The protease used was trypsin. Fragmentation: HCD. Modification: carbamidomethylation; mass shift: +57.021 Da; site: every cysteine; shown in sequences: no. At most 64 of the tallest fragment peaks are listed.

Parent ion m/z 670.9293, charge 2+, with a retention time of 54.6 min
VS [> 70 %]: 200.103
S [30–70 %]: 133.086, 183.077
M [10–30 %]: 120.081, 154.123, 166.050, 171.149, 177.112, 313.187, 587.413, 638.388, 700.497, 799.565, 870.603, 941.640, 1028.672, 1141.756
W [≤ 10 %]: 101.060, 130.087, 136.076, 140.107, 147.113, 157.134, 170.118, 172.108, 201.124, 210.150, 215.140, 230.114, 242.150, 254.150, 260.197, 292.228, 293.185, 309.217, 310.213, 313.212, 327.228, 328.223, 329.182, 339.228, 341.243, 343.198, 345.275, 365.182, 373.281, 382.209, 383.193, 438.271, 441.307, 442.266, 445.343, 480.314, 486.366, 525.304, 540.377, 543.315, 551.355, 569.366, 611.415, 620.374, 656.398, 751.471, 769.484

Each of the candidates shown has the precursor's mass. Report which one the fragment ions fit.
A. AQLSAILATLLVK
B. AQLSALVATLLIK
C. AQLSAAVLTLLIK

C

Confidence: 0.99
What each peak is: 130.087 y1-NH3; 147.113 y1; 172.108 a2; 183.077 b2-NH3; 200.103 b2; 201.124 internal-LS; 215.140 internal-LT; 230.114 internal-SAA; 242.150 internal-QL; 260.197 y2; 310.213 internal-LTL-H2O; 313.187 b3; 328.223 internal-LTL; 329.182 internal-QLS; 343.198 internal-LSAA; 373.281 y3; 382.209 b4-H2O; 383.193 b4-NH3; 441.307 internal-LTLL; 486.366 y4; 587.413 y5; 700.497 y6; 799.565 y7; 870.603 y8; 941.640 y9; 1028.672 y10; 1141.756 y11